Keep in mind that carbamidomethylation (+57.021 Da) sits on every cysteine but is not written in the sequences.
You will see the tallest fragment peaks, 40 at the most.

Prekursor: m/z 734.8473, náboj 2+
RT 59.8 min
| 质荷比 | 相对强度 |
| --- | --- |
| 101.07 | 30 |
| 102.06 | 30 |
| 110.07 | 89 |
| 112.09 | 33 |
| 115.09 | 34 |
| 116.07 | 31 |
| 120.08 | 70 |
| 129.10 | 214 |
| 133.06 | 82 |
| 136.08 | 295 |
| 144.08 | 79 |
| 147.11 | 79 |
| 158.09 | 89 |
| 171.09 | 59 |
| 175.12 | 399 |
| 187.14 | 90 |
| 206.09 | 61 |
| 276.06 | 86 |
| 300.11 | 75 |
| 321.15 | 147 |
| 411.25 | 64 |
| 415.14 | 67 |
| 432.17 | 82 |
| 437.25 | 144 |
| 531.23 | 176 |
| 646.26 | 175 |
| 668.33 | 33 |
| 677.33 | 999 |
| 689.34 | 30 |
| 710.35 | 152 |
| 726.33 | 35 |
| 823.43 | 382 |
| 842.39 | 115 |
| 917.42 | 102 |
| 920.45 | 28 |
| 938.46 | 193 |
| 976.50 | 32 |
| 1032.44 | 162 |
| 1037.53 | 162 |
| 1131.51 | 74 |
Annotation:
ion	m/z
Imm-E	102.06
Imm-R-NH3	112.09
Imm-Y	136.08
y1-NH3	158.09
y1	175.12
b2	276.06
y2-NH3	321.15
b3-NH3	415.14
b3	432.17
y3	437.25
b4	531.23
b5	646.26
y11-H2O++	668.33
y11++	677.33
y6	710.35
parent-NH3++	726.33
y7	823.43
y8-H2O	920.45
y8	938.46
b9	1032.44
y9	1037.53
b10	1131.51
Likeliest peptide: DCRVDLGSEVYR (very high, 99%)
Mods: only the fixed ones; Molecular formula: C60H97N19O22S; Calculated monoisotopic mass: 1467.6776 Da; Bonds covered: 9 of 11; Taxon: Homo sapiens; Measured neutral mass: 1467.680 Da; Residues the ladder does not order: G7-E9

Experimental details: Source species: Homo sapiens. Recorded for this sample: material: fibroblast cells; treatment: interleukin 1-beta; extract: nuclear protein fraction; method: data-dependent LC-MS/MS, Q Exactive, label-free. enzyme=trypsin. MS2 fragmentation method: HCD.